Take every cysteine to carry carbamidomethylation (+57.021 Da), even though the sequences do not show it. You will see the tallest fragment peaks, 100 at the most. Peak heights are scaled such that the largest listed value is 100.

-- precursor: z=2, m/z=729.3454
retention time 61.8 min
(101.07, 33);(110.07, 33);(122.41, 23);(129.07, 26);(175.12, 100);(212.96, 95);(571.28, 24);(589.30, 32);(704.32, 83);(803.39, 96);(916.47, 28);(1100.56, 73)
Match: GADGGPSLVDEAVDR
Conf.: confident
Theoretical neutral mass: 1456.6794 Da
Cleavages seen: 7 of 14
Labelled peaks: 101.07 = a2 | 129.07 = b2 | 175.12 = y1 | 571.28 = y5-H2O | 589.30 = y5 | 704.32 = y6 | 803.39 = y7 | 916.47 = y8 | 1100.56 = y10

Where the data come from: Sample source (organism): Microbacterium sp. LEw-1055. Sample details: strain: Viu22. Digestion enzyme: trypsin. Data were collected on Q Exactive HF.